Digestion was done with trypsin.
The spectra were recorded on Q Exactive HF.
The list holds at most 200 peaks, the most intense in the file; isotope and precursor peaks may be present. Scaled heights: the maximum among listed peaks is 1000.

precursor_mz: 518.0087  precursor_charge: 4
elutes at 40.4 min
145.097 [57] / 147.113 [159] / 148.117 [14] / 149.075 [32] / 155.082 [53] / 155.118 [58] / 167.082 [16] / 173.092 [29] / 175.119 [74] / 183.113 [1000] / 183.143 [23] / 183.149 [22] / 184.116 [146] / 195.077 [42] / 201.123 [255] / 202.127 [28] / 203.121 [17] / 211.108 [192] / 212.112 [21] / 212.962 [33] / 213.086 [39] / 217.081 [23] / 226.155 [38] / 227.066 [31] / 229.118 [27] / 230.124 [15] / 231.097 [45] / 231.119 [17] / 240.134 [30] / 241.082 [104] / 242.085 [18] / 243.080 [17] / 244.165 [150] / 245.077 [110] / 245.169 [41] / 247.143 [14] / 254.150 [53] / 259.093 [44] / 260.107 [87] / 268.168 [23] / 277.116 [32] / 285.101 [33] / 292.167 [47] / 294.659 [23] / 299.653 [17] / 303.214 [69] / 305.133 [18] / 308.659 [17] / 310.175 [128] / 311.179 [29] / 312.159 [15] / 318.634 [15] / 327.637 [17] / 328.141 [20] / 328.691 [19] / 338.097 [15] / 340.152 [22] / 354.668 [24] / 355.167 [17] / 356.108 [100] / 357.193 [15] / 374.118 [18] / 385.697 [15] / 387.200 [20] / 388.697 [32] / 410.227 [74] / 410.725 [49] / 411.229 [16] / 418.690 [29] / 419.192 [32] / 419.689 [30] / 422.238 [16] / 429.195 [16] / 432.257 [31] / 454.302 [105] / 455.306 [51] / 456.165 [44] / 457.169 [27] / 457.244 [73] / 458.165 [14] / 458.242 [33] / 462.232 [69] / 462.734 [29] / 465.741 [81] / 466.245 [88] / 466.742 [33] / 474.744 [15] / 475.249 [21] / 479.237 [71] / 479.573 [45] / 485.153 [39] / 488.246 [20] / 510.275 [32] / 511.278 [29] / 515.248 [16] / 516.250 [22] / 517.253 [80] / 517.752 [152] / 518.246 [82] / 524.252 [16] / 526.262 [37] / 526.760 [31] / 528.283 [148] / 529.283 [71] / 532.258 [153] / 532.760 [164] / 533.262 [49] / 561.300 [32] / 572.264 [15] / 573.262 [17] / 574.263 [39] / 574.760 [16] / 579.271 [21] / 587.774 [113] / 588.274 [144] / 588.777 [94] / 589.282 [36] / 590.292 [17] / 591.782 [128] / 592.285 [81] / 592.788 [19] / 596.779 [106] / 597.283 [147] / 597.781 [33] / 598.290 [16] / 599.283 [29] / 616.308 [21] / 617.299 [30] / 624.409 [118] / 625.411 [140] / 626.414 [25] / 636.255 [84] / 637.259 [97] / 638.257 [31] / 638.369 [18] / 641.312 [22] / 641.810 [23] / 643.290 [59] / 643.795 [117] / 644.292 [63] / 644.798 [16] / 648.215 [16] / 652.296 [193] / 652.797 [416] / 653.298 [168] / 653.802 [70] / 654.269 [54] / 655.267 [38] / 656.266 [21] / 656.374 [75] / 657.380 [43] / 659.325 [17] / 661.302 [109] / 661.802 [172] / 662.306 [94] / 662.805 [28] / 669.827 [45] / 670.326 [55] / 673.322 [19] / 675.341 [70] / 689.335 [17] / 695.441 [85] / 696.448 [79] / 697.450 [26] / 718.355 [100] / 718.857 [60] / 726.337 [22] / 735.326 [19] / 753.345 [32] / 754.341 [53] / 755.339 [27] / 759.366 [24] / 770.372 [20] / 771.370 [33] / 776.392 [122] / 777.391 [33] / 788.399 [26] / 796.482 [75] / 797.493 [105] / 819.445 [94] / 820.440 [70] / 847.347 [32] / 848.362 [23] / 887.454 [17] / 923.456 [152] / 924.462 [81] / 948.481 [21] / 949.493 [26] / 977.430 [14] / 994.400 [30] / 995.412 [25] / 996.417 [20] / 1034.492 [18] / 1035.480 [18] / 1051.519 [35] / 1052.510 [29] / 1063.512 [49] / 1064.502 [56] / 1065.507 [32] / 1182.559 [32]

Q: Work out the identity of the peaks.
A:
175.12,y1 +R
303.21,y2 +K
432.26,y3 +E
561.30,y4 +E
675.34,y5 +N
776.39,y6 +T
388.70,y6(2+)
923.46,y7 +F
462.23,y7(2+)
1051.52,y8 +Q
526.26,y8(2+)
1182.56,y9 +M
591.78,y9(2+)
641.31,y10(2+) +V
669.83,y11(2+) +G
718.36,y12(2+) +P
479.24,y12(3+)
788.40,b7
887.45,b8 +V
759.37,y6-17
1034.49,y8-17
240.13,b2-17
387.20,b3-17
516.25,b4-17
616.31,b5-18
617.30,b5-17
308.66,b5-18(2+)
771.37,b7-17
385.70,b7-18(2+)
689.34,b12-17(2+)
462.73,y7(2+) 13C
479.57,y12(3+) 13C
526.76,y8(2+) 13C
592.29,y9(2+) 13C
592.79,y9(2+) 13C2
641.81,y10(2+) 13C
670.33,y11(2+) 13C
718.86,y12(2+) 13C
777.39,y6 13C
924.46,y7 13C

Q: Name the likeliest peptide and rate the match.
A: QKFETPGVMQFTNEEKR - 99%
Looks chimeric with: EVEEDEYKAFYK [z=3] - y1 147.11, b2 229.12, y2 310.18, y3 457.24, y4 528.28, y5 656.37, y6 819.45, y7 948.48, y8 1063.51